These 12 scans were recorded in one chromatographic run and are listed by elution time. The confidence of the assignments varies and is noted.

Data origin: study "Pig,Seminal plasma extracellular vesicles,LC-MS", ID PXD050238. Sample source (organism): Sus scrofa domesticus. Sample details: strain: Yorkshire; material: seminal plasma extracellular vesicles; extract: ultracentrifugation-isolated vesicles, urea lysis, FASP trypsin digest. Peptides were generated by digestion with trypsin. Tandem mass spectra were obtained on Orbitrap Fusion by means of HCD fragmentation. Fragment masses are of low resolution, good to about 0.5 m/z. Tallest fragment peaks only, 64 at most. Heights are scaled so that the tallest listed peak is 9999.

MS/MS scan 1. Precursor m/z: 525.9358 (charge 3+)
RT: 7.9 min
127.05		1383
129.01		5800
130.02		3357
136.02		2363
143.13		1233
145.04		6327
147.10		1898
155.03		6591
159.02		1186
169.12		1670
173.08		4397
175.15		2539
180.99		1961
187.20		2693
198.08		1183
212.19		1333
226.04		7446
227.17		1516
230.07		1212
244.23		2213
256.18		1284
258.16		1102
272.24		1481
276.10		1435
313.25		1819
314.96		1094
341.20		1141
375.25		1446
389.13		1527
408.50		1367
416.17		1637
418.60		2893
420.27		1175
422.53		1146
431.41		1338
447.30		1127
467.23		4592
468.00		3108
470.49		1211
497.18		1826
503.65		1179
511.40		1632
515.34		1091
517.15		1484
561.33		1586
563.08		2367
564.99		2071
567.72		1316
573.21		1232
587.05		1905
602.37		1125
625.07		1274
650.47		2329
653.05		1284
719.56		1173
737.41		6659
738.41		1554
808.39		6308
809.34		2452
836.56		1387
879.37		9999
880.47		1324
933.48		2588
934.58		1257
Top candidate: GSEGPQSPPGGPQKPR (likely, 80%)
Assigned peaks: 175.15 (y1), 272.24 (y2), 836.56 (y8), 933.48 (y9), 467.23 (y9²⁺), 145.04 (b2), 653.05 (b14²⁺), 127.05 (b2-H2O), 934.58 (y9 iso1)

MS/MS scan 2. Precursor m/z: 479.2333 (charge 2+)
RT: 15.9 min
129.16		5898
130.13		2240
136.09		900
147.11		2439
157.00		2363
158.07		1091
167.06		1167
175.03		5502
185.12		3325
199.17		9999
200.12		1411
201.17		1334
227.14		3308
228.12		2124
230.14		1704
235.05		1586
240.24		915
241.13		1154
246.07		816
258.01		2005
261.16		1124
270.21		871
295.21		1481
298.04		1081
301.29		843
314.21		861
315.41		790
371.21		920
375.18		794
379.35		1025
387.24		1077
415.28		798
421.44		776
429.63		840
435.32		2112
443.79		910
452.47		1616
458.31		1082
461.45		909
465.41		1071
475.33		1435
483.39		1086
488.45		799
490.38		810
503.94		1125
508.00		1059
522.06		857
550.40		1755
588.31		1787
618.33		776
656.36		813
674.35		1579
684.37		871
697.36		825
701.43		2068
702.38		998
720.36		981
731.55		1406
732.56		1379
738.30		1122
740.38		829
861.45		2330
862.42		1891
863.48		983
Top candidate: QATQMHNK (likely, 65%)
Assigned peaks: 147.11 (y1), 261.16 (y2), 415.28 (y7²⁺), 301.29 (b3), 697.36 (b6), 129.16 (y1-H2O), 740.38 (y6-H2O)

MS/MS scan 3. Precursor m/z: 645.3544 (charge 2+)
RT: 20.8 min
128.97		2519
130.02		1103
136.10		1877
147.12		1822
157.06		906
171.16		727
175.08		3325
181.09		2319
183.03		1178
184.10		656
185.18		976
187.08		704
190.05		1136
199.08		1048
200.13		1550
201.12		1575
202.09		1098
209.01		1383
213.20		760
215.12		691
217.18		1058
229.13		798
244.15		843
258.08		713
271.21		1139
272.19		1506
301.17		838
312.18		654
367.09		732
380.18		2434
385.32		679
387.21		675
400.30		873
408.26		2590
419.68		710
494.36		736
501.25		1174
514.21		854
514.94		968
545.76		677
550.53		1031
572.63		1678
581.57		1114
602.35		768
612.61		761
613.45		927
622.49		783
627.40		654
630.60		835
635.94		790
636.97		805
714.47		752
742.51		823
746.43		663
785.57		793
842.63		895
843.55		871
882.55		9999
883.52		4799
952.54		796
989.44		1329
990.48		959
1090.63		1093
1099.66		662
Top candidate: AQAHPALSPLER (very likely, 95%)
Calculated mass: 1288.6888 Da
Matched intensity: 40%
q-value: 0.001
Assigned peaks: 175.08 (y1), 514.21 (y4), 714.47 (y6), 785.57 (y7), 882.55 (y8), 1090.63 (y10), 545.76 (y10²⁺), 200.13 (b2), 271.21 (b3), 408.26 (b4), 157.06 (y1-H2O), 400.30 (y3-NH3), 183.03 (b2-NH3), 380.18 (a4), 883.52 (y8 iso1)

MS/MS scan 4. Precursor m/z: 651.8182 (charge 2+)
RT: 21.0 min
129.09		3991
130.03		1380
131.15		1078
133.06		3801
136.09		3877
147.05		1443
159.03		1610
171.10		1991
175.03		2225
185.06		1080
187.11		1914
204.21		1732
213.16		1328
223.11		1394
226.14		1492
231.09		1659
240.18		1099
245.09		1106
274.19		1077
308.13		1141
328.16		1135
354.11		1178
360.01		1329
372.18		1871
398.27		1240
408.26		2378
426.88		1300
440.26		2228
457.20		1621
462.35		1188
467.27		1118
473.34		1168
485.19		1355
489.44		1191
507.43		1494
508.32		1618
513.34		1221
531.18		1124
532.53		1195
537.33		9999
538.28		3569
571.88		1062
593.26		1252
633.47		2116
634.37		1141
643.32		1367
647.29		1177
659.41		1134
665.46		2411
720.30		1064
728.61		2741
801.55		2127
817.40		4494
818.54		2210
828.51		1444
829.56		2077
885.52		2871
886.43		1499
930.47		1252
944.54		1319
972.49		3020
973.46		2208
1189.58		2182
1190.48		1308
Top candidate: unknown

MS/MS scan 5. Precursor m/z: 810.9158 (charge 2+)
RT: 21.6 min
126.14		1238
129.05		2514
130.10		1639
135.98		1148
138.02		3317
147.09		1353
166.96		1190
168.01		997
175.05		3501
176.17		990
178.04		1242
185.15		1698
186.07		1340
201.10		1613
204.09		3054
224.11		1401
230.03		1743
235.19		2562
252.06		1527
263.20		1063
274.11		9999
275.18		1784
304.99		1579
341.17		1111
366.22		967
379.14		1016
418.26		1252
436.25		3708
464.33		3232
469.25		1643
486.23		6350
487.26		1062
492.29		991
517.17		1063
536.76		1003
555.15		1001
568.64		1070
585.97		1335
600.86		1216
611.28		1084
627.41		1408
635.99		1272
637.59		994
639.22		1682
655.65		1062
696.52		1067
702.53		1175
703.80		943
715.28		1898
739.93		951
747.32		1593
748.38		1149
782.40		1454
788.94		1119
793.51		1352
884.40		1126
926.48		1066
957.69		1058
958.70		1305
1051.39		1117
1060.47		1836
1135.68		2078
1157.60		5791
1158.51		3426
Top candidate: IVNHPTMVQDPDVR (very likely, 85%)
Calculated mass: 1619.8090 Da
Matched intensity: 40%
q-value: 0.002
Assigned peaks: 175.05 (y1), 274.11 (y2), 486.23 (y4), 1060.47 (y9), 1157.60 (y10), 464.33 (b4), 793.51 (b7), 1135.68 (b10), 469.25 (y4-NH3), 185.15 (a2), 436.25 (a4), 487.26 (y4 iso1), 1158.51 (y10 iso1)

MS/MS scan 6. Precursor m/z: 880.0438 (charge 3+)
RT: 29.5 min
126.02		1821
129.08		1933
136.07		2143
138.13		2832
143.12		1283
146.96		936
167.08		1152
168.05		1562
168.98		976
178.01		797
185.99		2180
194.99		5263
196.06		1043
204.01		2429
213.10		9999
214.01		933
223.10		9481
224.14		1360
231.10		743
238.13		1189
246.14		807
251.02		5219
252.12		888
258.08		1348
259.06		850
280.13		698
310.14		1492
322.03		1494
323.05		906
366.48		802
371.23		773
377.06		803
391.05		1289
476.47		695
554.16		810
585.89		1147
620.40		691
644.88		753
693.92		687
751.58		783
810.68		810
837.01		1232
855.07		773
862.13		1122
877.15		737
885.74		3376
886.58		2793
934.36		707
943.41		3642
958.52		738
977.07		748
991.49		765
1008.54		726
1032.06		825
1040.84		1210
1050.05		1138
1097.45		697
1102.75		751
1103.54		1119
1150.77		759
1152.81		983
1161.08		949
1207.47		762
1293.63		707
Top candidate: no reliable match

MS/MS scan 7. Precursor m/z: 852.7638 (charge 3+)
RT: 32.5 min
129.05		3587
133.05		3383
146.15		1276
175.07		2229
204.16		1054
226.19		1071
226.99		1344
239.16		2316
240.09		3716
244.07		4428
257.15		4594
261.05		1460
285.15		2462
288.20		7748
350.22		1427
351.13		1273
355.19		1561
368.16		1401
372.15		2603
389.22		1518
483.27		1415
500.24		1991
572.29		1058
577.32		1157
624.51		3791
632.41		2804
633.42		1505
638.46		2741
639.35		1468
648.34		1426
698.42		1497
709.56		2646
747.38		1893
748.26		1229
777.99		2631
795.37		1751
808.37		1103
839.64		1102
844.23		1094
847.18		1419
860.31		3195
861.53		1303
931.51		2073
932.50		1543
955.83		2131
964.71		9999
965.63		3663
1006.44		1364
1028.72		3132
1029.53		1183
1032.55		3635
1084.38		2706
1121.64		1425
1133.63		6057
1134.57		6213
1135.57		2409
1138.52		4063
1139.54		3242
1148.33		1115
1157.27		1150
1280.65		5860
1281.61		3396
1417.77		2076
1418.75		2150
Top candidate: unidentified

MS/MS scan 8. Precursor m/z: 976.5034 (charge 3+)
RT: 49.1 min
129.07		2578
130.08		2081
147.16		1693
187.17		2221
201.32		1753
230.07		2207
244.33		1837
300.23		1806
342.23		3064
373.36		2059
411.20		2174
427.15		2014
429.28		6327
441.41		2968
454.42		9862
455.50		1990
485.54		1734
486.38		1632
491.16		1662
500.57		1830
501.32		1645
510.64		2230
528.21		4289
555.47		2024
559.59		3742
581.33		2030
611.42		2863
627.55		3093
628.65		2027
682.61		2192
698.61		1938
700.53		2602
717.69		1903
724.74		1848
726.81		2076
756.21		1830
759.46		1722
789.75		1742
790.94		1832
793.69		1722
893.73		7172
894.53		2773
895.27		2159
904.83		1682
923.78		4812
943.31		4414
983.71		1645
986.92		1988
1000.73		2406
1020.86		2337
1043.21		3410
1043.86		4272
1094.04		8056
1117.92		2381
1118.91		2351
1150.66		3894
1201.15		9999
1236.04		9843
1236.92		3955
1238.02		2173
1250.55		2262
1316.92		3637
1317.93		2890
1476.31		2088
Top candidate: SPDEVTLTSIVPTRDGAAPPPQAPGSPGGR (very likely, 90%)
Calculated mass: 2926.4785 Da
Matched intensity: 34%
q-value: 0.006
Assigned peaks: 627.55 (y7), 698.61 (y8), 923.78 (y10), 1020.86 (y11), 1117.92 (y12), 559.59 (y12²⁺), 1316.92 (y15), 893.73 (y19²⁺), 943.31 (y20²⁺), 1043.21 (y22²⁺), 1094.04 (y23²⁺), 1250.55 (y26²⁺), 300.23 (b3), 429.28 (b4), 528.21 (b5), 611.42 (b6-H2O), 1317.93 (y15 iso1)

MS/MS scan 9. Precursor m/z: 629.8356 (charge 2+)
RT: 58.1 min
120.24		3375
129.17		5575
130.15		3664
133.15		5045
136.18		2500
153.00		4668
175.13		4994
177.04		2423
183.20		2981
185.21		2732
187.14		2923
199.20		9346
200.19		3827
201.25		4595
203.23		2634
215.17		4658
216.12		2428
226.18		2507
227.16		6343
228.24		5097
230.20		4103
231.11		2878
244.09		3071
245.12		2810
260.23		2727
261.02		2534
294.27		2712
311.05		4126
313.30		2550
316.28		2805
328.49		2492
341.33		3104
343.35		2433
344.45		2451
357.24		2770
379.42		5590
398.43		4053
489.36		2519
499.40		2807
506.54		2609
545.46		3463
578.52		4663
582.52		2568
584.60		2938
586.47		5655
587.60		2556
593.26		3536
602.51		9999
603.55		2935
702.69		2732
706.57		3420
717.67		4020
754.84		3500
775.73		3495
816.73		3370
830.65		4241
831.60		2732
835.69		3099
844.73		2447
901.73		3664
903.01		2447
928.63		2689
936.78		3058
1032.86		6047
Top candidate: ILMALDGPSWR (very likely, 95%)
Calculated mass: 1257.6540 Da
Matched intensity: 28%
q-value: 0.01
Assigned peaks: 175.13 (y1), 545.46 (y4), 602.51 (y5), 717.67 (y6), 830.65 (y7), 901.73 (y8), 1032.86 (y9), 227.16 (b2), 343.35 (y2-H2O), 344.45 (y2-NH3), 584.60 (y5-H2O), 199.20 (a2), 603.55 (y5 iso1), 831.60 (y7 iso1)

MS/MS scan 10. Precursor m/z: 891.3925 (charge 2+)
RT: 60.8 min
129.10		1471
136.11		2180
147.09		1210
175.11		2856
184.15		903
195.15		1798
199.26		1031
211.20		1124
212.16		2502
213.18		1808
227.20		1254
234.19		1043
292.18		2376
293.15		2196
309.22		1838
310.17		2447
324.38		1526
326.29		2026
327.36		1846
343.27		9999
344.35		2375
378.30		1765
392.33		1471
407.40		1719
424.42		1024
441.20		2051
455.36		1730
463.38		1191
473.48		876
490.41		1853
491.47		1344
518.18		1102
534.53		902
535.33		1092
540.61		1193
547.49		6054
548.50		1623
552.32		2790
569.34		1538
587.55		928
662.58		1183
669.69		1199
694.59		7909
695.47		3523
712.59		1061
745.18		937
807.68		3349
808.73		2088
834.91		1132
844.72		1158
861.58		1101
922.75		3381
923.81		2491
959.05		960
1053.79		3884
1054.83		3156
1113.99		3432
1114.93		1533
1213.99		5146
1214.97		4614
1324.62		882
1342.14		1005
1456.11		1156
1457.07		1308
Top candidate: NPDNQC[+57.0215]MDIFGFPAR (near certain, 99%)
Calculated mass: 1780.7661 Da
Matched intensity: 61%
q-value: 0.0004
Assigned peaks: 175.11 (y1), 343.27 (y3), 490.41 (y4), 547.49 (y5), 694.59 (y6), 807.68 (y7), 922.75 (y8), 1053.79 (y9), 1213.99 (y10), 212.16 (b2), 441.20 (b4), 569.34 (b5), 326.29 (y3-NH3), 473.48 (y4-NH3), 195.15 (b2-NH3), 309.22 (b3-H2O), 310.17 (b3-NH3), 424.42 (b4-NH3), 552.32 (b5-NH3), 712.59 (b6-NH3), 184.15 (a2), 548.50 (y5 iso1), 695.47 (y6 iso1), 808.73 (y7 iso1), 923.81 (y8 iso1), 1054.83 (y9 iso1), 1214.97 (y10 iso1)

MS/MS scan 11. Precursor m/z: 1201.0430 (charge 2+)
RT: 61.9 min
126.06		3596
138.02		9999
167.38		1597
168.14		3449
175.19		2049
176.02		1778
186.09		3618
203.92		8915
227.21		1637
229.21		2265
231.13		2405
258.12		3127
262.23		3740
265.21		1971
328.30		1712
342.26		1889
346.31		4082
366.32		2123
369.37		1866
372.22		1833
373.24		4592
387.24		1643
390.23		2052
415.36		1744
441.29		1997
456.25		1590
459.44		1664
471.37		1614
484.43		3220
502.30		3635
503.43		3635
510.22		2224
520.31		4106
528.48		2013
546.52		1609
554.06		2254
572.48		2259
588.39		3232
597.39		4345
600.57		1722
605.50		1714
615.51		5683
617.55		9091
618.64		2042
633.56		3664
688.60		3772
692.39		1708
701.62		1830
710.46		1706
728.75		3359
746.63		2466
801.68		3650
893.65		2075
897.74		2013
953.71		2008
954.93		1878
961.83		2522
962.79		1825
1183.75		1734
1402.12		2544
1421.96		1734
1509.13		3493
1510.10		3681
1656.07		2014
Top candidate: SSTEDLLFSDDTEC[+57.0215]LANLQDK (near certain, 99%)
Calculated mass: 2400.0639 Da
Matched intensity: 38%
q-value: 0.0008
Assigned peaks: 262.23 (y2), 390.23 (y3), 503.43 (y4), 617.55 (y5), 688.60 (y6), 801.68 (y7), 961.83 (y8), 1421.96 (y12), 1509.13 (y13), 1656.07 (y14), 175.19 (b2), 520.31 (b5), 633.56 (b6), 746.63 (b7), 893.65 (b8), 600.57 (y5-NH3), 387.24 (b4-H2O), 502.30 (b5-H2O), 615.51 (b6-H2O), 605.50 (a6), 618.64 (y5 iso1), 1510.10 (y13 iso1)

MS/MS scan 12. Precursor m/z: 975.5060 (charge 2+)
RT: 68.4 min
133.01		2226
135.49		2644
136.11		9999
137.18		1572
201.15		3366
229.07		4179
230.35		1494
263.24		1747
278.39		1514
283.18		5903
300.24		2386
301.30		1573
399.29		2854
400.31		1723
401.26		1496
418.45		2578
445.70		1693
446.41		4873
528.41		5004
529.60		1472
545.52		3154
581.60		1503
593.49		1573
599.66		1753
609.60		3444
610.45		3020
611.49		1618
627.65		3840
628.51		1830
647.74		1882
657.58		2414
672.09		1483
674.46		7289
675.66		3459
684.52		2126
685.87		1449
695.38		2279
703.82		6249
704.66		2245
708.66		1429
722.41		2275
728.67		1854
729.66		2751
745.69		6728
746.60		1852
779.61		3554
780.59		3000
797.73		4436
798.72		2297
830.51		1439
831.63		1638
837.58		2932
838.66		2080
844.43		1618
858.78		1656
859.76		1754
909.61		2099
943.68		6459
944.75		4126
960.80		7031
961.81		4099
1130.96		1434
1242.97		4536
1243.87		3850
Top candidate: unassigned